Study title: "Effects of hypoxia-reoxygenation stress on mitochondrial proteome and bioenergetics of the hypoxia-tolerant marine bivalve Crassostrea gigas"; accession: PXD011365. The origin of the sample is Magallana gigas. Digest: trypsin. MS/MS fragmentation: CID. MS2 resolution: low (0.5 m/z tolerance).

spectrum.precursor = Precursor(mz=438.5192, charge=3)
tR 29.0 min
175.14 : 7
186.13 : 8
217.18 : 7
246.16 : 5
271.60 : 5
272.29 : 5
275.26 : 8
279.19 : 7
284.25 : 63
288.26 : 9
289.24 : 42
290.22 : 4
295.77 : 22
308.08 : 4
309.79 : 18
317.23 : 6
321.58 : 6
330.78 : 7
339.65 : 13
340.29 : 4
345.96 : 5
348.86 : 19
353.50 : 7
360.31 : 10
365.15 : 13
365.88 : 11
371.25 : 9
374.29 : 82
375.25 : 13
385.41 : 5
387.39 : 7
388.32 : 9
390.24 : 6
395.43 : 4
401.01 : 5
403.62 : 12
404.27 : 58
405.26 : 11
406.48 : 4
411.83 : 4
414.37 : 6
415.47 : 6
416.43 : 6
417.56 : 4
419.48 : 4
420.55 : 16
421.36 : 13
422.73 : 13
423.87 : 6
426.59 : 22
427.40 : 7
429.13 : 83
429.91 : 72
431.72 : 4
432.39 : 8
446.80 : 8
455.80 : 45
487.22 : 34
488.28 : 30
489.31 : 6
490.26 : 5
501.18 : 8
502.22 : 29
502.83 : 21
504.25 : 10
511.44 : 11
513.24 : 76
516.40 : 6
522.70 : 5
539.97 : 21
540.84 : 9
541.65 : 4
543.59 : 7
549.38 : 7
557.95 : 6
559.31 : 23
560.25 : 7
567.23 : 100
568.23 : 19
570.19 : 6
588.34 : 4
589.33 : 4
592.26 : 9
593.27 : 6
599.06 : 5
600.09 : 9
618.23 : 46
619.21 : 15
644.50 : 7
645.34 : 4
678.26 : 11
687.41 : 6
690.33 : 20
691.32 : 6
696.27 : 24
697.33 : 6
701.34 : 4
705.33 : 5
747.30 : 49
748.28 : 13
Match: KDGDAMEYDGGR
Assignment confidence: high
Formula: C52H80N16O22S
Precursor mass error: +0.3 ppm
Matched intensity: 48%
Bonds covered: 6 of 11
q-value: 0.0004
Observed mass: 1312.536 Da
Order taken from the database: K1-A5
Fragment matches:
- y5, 567.23
- b7++, 374.29
- b9++, 513.24
- y5++, 284.25
- y4, 404.27
- b7, 747.30
- b6, 618.23
- b8++, 455.80
- y3, 289.24
- b5, 487.22
- y6, 696.27
- y5 M+1, 568.23
- y6++, 348.86
- b6++, 309.79
- b6 M+1, 619.21
- b7 M+1, 748.28
- b7-H2O++, 365.15
- y4 M+1, 405.26
- b9-H2O++, 504.25
- b8-H2O++, 446.80
- y1, 175.14
- y6 M+1, 697.33